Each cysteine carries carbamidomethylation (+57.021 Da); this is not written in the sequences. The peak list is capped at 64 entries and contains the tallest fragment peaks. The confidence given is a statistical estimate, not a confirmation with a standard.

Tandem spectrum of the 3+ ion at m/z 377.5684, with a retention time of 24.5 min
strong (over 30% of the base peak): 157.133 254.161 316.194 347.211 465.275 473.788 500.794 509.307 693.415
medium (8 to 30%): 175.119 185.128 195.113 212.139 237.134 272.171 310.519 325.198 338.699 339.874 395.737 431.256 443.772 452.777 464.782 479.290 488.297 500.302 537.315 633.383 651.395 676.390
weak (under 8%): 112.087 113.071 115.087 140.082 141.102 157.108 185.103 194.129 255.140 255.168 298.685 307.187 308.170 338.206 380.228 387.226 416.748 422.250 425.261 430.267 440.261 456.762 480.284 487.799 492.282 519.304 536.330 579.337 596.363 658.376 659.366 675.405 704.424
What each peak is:
- y1, 175.12
- y2, 272.17
- y5, 596.36
- y5 2+, 298.69
- y6, 693.42
- y6 2+, 347.21
- y7 2+, 425.26
- y8 2+, 473.79
- y8 3+, 316.19
- y9 2+, 509.31
- y9 3+, 339.87
- b2, 185.13
- b8 2+, 430.27
- y1-H2O, 157.11
- y2-H2O, 254.16
- y5-NH3, 579.34
- y6-NH3, 676.39
- y6-NH3 2+, 338.70
- y7-NH3 2+, 416.75
- y8-NH3 2+, 465.28
- y9-NH3 2+, 500.79
- a2, 157.13
- int. PP, 195.11
- int. APR, 325.20
- int. APRP, 422.25
- int. PRPPA, 519.30
- int. PRPPAR, 675.41
- Imm-R-NH3, 112.09
First choice: IAPRPPARPR (0.99)
Elemental formula: C50H87N19O11
Calculated mass: 1129.6832 Da
Error: +0.1 ppm
Explained intensity: 69%
Backbone bonds with an ion: 7 of 9
Protein: Phosphatidylinositol polyphosphate 5-phosphatase type IV (INPP5E, Q9NRR6)
Taxon: Homo sapiens
Neutral mass: 1129.683 Da
Order not shown by the fragments: P6-R8

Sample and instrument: The sample originates from Homo sapiens. Peptide fragmentation: HCD.